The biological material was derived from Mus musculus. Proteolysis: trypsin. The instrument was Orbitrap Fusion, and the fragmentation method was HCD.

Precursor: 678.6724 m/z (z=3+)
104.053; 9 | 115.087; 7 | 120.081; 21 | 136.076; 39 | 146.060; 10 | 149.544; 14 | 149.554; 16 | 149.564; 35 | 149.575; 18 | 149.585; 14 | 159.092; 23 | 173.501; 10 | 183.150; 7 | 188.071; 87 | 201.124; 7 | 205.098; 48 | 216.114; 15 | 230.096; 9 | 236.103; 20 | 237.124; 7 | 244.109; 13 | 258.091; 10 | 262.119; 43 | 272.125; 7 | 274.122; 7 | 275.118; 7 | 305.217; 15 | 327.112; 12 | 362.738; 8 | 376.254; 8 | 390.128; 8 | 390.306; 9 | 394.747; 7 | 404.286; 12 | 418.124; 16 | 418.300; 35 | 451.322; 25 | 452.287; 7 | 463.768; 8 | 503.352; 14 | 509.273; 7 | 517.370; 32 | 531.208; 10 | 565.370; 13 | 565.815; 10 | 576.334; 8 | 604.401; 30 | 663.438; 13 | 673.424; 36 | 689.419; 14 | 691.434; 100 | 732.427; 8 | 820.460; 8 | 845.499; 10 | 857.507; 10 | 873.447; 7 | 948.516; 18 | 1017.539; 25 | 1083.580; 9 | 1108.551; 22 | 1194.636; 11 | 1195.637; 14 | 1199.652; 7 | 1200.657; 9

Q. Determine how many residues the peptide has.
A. A total of 15 residues.

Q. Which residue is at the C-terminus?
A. W, that is, tryptophan.

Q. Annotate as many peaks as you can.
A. y1 (205.098); y2 (262.119); b1 (418.300); b2 (517.370); b3 (604.401); b4 (691.434); b6 (948.516); b7 (1108.551); y2-H2O (244.109); b4-H2O (673.424); a1 (390.306); a4 (663.438); internal SSP (272.125); internal PC[Carbamidomethyl]C[Carbamidomethyl] (418.124); internal PC[Carbamidomethyl]C[Carbamidomethyl]I (531.208); imm. Y (136.076); imm. W (159.092); cleaved tag (305.217)

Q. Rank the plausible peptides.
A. [TMTpro]-LVSSPC[Carbamidomethyl]C[Carbamidomethyl]IVTSTYGW, 0.99

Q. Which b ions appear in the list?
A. b1, b2, b3, b4, b6 and b7.